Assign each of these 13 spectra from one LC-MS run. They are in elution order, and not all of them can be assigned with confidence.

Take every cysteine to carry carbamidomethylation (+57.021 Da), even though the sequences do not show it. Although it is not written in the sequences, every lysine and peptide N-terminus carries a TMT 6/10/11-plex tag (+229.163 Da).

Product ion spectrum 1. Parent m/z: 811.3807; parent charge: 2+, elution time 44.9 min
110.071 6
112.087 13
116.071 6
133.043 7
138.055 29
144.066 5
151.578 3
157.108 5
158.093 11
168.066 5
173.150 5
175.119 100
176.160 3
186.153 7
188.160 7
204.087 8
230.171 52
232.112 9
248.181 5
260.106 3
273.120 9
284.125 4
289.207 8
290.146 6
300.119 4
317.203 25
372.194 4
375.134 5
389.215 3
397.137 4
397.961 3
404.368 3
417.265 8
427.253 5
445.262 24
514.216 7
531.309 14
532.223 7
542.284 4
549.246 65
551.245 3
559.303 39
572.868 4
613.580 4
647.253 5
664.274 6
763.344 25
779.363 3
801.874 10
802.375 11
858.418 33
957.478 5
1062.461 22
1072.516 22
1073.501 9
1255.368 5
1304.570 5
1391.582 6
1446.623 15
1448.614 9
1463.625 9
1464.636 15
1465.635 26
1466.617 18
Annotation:
mz,ion
175.119,y1 +R
290.146,y2 +D
389.215,y3 +V
549.246,y4 +C
664.274,y5 +D
763.344,y6 +V
1062.461,y9 +PSD
1304.570,y11 +QN
317.203,b1 +S
445.262,b2 +Q
559.303,b3 +N
858.418,b6 +PSD
957.478,b7 +V
1072.516,b8 +D
157.108,y1-H2O
158.093,y1-NH3
273.120,y2-NH3
532.223,y4-NH3
647.253,y5-NH3
427.253,b2-H2O
542.284,b3-NH3
289.207,a1
417.265,a2
531.309,a3
801.874,prec-H2O++
802.375,prec-NH3++
232.112,int(CV-CO)
260.106,int(CV)
300.119,int(PSD)
375.134,int(VDC)
514.216,int(PSDVD)
112.087,immonium R-NH3
133.043,immonium C(cam)
230.171,tag ion
First choice: SQNPSDVDCVDR picked at isotope +1 (confidence 99%)

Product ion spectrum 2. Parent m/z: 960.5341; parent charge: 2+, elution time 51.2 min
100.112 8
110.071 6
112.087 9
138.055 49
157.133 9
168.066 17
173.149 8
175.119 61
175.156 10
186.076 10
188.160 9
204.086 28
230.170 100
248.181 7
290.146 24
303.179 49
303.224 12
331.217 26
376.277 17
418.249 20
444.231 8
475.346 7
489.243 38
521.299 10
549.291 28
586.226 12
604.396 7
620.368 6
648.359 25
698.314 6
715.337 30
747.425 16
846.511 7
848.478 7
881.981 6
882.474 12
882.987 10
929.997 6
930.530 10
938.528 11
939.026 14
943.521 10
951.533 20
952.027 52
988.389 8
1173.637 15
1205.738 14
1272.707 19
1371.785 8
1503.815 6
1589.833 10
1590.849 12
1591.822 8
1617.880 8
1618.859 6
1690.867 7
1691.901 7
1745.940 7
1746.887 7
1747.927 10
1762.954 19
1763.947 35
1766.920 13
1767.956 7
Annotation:
mz,ion
175.119,y1 +R
303.179,y2 +Q
489.243,y4 +GE
715.337,y6 +PE
1173.637,y8 +TK
1272.707,y9 +V
1371.785,y10 +V
1589.833,y12 +SM
331.217,b1 +T
418.249,b2 +S
549.291,b3 +M
648.359,b4 +V
747.425,b5 +V
848.478,b6 +T
1205.738,b7 +K
1617.880,b11
1745.940,b12 +Q
698.314,y6-NH3
303.224,a1
521.299,a3
620.368,a4
951.533,prec-H2O++
952.027,prec-NH3++
112.087,immonium R-NH3
230.170,tag ion
1590.849,y12 M+1
First choice: TSMVVTKPEGEQR (confidence 99%)

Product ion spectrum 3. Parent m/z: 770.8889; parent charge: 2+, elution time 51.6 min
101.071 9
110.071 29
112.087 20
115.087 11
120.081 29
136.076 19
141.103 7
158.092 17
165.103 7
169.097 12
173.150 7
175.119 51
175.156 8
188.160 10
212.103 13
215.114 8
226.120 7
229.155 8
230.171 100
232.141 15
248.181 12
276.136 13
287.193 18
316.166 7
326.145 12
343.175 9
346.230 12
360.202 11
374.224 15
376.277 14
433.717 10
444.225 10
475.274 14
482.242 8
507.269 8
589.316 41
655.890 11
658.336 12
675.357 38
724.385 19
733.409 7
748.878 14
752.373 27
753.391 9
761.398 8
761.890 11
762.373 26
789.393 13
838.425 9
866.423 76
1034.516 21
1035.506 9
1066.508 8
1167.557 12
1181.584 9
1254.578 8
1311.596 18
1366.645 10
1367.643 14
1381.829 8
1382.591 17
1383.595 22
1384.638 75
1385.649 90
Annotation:
mz,ion
175.119,y1 +R
232.141,y2 +G
360.202,y3 +Q
507.269,y4 +F
675.357,y6 +PA
789.393,y7 +N
1066.508,y9 +NY
1167.557,y10 +T
1254.578,y11 +S
287.193,b1 +G
374.224,b2 +S
475.274,b3 +T
589.316,b4 +N
752.373,b5 +Y
866.423,b6 +N
1034.516,b8 +PA
1181.584,b9 +F
158.092,y1-NH3
215.114,y2-NH3
343.175,y3-NH3
658.336,y6-NH3
346.230,a2
724.385,a5
838.425,a6
761.890,prec-H2O++
762.373,prec-NH3++
141.103,int(PA-CO)
169.097,int(PA)
212.103,int(NP)
276.136,int(FQ)
316.166,int(PAF)
444.225,int(PAFQ)
101.071,immonium Q
112.087,immonium R-NH3
120.081,immonium F
136.076,immonium Y
230.171,tag ion
First choice: GSTNYNPAFQGR (confidence 99%)

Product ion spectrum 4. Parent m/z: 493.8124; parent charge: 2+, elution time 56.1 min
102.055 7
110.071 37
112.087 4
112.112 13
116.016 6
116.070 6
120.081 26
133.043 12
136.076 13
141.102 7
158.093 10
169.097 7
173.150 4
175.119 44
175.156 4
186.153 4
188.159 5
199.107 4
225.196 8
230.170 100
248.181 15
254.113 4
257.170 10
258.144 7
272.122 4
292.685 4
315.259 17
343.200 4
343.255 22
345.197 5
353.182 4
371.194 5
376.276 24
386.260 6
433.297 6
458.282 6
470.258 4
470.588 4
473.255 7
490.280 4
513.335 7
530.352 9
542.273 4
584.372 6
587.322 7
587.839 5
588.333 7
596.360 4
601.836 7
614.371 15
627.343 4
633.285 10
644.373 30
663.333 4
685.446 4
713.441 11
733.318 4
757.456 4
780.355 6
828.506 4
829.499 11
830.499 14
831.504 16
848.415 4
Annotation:
mz,ion
175.119,y1 +R
644.373,y6
343.255,b1 +L
614.371,b4 +PSS
713.441,b5 +V
158.093,y1-NH3
627.343,y6-NH3
596.360,b4-H2O
315.259,a1
685.446,a5
254.113,int(PSS-H2O)
272.122,int(PSS)
371.194,int(PSSV)
470.258,int(PSSVV)
112.087,immonium R-NH3
230.170,tag ion
First choice: LPSSVVR (confidence 95%)

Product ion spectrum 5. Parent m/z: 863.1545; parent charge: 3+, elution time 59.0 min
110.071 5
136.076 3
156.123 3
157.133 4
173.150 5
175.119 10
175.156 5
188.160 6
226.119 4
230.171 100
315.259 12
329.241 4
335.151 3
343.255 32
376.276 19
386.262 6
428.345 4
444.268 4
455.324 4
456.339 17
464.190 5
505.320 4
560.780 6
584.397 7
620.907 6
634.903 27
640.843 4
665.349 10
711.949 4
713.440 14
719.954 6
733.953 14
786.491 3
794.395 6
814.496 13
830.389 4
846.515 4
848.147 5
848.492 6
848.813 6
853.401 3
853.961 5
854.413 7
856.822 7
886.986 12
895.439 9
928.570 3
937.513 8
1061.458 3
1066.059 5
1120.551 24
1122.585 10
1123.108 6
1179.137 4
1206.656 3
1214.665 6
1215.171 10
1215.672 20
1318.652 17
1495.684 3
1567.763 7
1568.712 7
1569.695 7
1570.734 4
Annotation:
mz,ion
376.276,y1 +K
505.320,y2 +E
665.349,y3 +C
794.395,y4 +E
895.439,y5 +T
1120.551,y7 +PQ
560.780,y7++
1318.652,y9 +PT
886.986,y11++ +PK
937.513,y12++ +T
1066.059,y14++ +QE
343.255,b1 +L
456.339,b2 +I
584.397,b3 +Q
713.440,b4 +E
814.496,b5 +T
634.903,b7++ +PK
733.953,b9++ +PT
846.515,b11++ +PQ
315.259,a1
428.345,a2
786.491,a5
856.822,prec-H2O+++
226.119,int(PQ)
230.171,tag ion
First choice: LIQETPKPTPQTECEK picked at isotope +1 (confidence 99%)

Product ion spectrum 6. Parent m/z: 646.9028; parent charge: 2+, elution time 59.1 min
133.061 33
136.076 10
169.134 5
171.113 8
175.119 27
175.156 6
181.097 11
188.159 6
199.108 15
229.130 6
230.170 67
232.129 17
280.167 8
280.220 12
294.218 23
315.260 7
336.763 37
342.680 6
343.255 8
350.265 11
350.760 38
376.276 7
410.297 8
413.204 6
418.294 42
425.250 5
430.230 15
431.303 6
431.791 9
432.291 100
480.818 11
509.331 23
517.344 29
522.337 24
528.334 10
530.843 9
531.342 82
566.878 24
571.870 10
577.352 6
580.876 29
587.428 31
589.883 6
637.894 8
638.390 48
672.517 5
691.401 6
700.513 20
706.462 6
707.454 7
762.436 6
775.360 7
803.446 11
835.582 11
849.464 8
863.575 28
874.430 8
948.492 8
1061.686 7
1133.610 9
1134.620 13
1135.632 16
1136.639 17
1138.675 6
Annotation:
mz,ion
133.061,y1 +N
232.129,y2 +V
430.230,y4 +PT
587.428,b1 +K
700.513,b2 +I
863.575,b3 +Y
480.818,b4++ +P
1061.686,b5 +T
531.342,b5++
580.876,b6++ +V
413.204,y4-NH3
522.337,b5-H2O++
571.870,b6-H2O++
672.517,a2
835.582,a3
637.894,prec-H2O++
638.390,prec-NH3++
136.076,immonium Y
230.170,tag ion
First choice: KIYPTVN (confidence 99%)

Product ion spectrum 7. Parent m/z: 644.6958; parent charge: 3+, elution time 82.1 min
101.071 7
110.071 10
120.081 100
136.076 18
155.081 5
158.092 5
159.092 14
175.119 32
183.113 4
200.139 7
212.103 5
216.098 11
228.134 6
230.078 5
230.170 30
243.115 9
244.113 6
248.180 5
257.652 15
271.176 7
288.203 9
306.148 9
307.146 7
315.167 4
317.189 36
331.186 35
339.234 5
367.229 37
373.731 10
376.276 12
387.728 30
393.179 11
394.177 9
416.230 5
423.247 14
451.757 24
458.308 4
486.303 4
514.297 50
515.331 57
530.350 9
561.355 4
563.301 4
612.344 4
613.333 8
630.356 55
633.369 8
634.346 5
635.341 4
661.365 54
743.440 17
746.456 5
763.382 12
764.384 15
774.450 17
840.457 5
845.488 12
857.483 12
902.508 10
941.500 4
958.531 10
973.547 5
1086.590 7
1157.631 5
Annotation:
mz,ion
175.119,y1 +R
288.203,y2 +L
458.308,y4 +GL
515.331,y5 +G
630.356,y6 +N[Deamidated]
743.440,y7 +L
857.483,y8 +N
958.531,y9 +T
1086.590,y11 +GA
1157.631,y12 +A
367.229,b1 +H
514.297,b2 +F
257.652,b2++
661.365,b3 +F
331.186,b3++
774.450,b4 +L
387.728,b4++
845.488,b5 +A
423.247,b5++
902.508,b6 +G
451.757,b6++
973.547,b7 +A
158.092,y1-NH3
271.176,y2-NH3
613.333,y6-NH3
840.457,y8-NH3
941.500,y9-NH3
339.234,a1
486.303,a2
633.369,a3
746.456,a4
200.139,int(NL-CO)
216.098,int(TN)
228.134,int(NL)
230.078,int(N[Deamidated]GG)
110.071,immonium H
120.081,immonium F
230.170,tag ion
First choice: HFFLAGATNLN[Deamidated]GGLLR picked at isotope +1 (confidence 90%)

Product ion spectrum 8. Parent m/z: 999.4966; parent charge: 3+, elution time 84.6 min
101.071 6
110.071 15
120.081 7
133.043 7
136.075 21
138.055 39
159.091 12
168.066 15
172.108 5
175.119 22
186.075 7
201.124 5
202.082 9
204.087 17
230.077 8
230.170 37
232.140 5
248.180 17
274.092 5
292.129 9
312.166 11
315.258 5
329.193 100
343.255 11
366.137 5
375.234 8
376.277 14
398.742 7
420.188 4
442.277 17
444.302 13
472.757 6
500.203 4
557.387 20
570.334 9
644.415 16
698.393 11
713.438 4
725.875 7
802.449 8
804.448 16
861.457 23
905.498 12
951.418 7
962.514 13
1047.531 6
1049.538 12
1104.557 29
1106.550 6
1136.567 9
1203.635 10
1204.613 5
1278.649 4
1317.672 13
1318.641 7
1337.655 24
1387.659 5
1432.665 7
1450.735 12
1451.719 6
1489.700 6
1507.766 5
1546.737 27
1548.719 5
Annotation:
mz,ion
175.119,y1 +R
232.140,y2 +G
329.193,y3 +P
442.277,y4 +L
570.334,y5 +Q
698.393,y6 +Q
861.457,y7 +Y
1047.531,y8 +W
1104.557,y9 +G
1203.635,y10 +V
1317.672,y11 +N
1489.700,y13 +GN[Deamidated]
1546.737,y14 +G
343.255,b1 +I
444.302,b2 +T
557.387,b3 +I
644.415,b4 +S
804.448,b5 +C
905.498,b6 +T
962.514,b7 +G
1049.538,b8 +S
1136.567,b9 +S
1337.655,b11 +SN
1450.735,b12 +I
1507.766,b13 +G
312.166,y3-NH3
315.258,a1
201.124,int(IS)
202.082,int(SN)
230.077,int(N[Deamidated]N)
292.129,int(YQ)
420.188,int(YQQ)
101.071,immonium Q
133.043,immonium C(cam)
136.075,immonium Y
159.091,immonium W
230.170,tag ion
First choice: ITISCTGSSSNIGGN[Deamidated]NVGWYQQLPGR (confidence 75%) or ITISCTGSSSNIGGNN[Deamidated]VGWYQQLPGR (confidence 15%)

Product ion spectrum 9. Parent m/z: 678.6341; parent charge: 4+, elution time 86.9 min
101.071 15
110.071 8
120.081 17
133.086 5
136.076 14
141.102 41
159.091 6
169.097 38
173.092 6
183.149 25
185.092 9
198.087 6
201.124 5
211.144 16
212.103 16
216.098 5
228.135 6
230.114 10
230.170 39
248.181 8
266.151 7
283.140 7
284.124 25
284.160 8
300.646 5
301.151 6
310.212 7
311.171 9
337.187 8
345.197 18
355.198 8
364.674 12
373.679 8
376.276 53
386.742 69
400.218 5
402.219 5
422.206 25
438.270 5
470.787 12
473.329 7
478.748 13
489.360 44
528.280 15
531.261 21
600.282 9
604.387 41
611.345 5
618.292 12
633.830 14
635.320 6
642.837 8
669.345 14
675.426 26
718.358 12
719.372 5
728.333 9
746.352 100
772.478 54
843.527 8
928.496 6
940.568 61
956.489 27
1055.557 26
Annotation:
mz,ion
376.276,y1 +K
489.360,y2 +L
604.387,y3 +D
675.426,y4 +A
772.478,y5 +P
386.742,y5++
940.568,y7 +PA
470.787,y7++
345.197,b1 +N[Deamidated]
402.219,b2 +G
531.261,b3 +E
618.292,b4 +S
746.352,b5 +Q
956.489,b7 +PL
1055.557,b8 +V
600.282,b4-H2O
718.358,a5
928.496,a7
141.102,int(PA-CO)
169.097,int(PA)
173.092,int(TA)
183.149,int(PL-CO)
198.087,int(SQ-H2O)
201.124,int(VT)
211.144,int(PL)
212.103,int(QT-H2O)
216.098,int(SQ)
228.135,int(VQ)
230.114,int(QT)
266.151,int(PAP)
283.140,int(QTA-H2O)
284.124,int(PAD)
301.151,int(QTA)
310.212,int(PLV)
337.187,int(PAPA)
400.218,int(VQTA)
438.270,int(QPLV)
101.071,immonium Q
230.170,tag ion
First choice: N[Deamidated]GESQPLVQTAVTTIPAPADLK picked at isotope +2 (confidence 90%)

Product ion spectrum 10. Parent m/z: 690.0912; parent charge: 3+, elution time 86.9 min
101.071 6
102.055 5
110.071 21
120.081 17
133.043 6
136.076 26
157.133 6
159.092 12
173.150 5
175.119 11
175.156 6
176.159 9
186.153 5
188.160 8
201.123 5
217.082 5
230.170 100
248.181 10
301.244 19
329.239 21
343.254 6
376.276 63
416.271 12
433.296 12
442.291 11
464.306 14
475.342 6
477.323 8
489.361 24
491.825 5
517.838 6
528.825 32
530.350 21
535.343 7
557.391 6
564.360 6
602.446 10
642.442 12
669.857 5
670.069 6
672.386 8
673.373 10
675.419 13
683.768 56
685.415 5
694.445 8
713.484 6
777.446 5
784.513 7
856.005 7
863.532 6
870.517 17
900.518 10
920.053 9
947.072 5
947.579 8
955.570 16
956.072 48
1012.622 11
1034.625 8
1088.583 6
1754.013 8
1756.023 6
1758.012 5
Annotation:
mz,ion
376.276,y1 +K
528.825,y5++
870.517,y12++
329.239,b1 +V
416.271,b2 +S
642.442,b4 +LL
784.513,b6 +AA
1012.622,b8 +ID
301.244,a1
530.350,int(ATK)
230.170,tag ion
First choice: VSLLAAIDEATKK with a sodium ion in place of a proton (+21.982 Da); the site is not settled (confidence 90%)

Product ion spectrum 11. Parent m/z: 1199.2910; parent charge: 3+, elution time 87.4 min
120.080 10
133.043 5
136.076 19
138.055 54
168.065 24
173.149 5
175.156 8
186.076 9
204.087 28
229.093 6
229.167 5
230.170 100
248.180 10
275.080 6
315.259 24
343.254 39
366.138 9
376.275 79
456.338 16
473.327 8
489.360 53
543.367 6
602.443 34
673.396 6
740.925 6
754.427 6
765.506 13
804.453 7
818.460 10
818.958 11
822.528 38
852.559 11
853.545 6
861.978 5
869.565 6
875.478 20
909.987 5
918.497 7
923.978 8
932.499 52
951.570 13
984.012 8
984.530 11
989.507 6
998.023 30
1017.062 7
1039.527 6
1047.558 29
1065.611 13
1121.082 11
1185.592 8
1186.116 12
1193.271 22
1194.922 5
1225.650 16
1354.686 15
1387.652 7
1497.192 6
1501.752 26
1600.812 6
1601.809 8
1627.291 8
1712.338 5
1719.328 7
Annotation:
mz,ion
376.275,y1 +K
489.360,y2 +L
602.443,y3 +I
765.506,y4 +Y
822.528,y5 +G
951.570,y6 +E
1065.611,y7 +N
1225.650,y8 +C
1354.686,y9 +E
1501.752,y10 +F
1600.812,y11 +V
343.254,b1 +I
456.338,b2 +I
543.367,b3 +S
754.427,b11++
818.460,b12++ +Q
875.478,b13++ +N
932.499,b14++ +N
998.023,b15++ +M
1047.558,b16++ +V
1121.082,b17++ +F
923.978,b14-NH3++
989.507,b15-NH3++
315.259,a1
1193.271,prec-NH3+++
229.093,int(NN)
275.080,int(CN)
120.080,immonium F
133.043,immonium C(cam)
136.076,immonium Y
230.170,tag ion
818.958,b12++ M+1
1601.809,y11 M+1
First choice: IISGLRPTYNYQNNMVFECNEGYILK picked at isotope +1 (confidence 99%)

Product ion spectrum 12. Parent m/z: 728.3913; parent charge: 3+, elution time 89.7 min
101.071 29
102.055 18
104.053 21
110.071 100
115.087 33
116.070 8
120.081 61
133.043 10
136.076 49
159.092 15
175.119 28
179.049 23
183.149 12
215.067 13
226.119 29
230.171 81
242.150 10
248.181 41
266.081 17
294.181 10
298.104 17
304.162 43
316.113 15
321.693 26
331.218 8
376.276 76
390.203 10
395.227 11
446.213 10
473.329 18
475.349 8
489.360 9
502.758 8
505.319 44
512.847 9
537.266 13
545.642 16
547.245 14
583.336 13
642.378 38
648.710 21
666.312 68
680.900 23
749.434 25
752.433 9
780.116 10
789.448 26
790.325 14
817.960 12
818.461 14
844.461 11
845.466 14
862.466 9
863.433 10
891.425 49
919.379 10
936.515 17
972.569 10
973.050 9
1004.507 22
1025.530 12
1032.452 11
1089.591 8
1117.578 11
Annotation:
mz,ion
376.276,y1 +K
505.319,y2 +E
642.378,y3 +H
321.693,y3++
789.448,y4 +F
395.227,y4++
936.515,y5 +F
390.203,b1 +C
537.266,b2 +F
666.312,b3 +E
891.425,b5 +PQ
1004.507,b6 +L
863.433,a5
226.119,int(PQ)
242.150,int(QL)
101.071,immonium Q
102.055,immonium E
110.071,immonium H
120.081,immonium F
133.043,immonium C(cam)
230.171,tag ion
First choice: CFEPQLLQFFHEK picked at isotope +2 (confidence 98%)

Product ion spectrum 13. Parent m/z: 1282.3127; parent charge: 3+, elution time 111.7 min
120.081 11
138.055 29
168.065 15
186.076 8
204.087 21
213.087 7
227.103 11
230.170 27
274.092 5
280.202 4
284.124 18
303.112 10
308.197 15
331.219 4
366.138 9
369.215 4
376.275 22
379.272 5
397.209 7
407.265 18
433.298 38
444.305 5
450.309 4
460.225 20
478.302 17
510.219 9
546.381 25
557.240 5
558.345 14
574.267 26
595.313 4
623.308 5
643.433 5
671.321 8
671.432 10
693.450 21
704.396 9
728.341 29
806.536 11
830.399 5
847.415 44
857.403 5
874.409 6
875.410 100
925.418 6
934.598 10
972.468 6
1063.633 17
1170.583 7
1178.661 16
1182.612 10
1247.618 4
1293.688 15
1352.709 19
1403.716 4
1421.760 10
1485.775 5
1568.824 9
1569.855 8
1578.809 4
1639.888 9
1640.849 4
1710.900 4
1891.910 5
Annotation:
mz,ion
376.275,y1 +K
433.298,y2 +G
546.381,y3 +L
693.450,y4 +F
806.536,y5 +L
934.598,y6 +Q
1063.633,y7 +E
1178.661,y8 +N[Deamidated]
1293.688,y9 +D
1421.760,y10 +Q
1568.824,y11 +F
1710.900,y13 +AA
1485.775,y25++
460.225,b2 +DD
574.267,b3 +N
671.321,b4 +P
728.341,b5 +G
875.410,b6 +F
972.468,b7 +P
1182.612,b9 +PL
1352.709,b11 +VA
1578.809,b13 +PE
1403.716,y10-H2O
557.240,b3-NH3
857.403,b6-H2O
847.415,a6
213.087,int(PD)
227.103,int(PE)
284.124,int(PDA)
303.112,int(CAA)
308.197,int(PPL)
397.209,int(VAPE)
407.265,int(PPLV)
478.302,int(PPLVA)
510.219,int(PEPDA)
623.308,int(PEPDAL)
120.081,immonium F
230.170,tag ion
First choice: DDNPGFPPLVAPEPDALCAAFQDN[Deamidated]EQLFLGK (confidence 99%)

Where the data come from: Species sampled: Canis lupus. The protease here was trypsin. The instrument in this experiment was Q Exactive.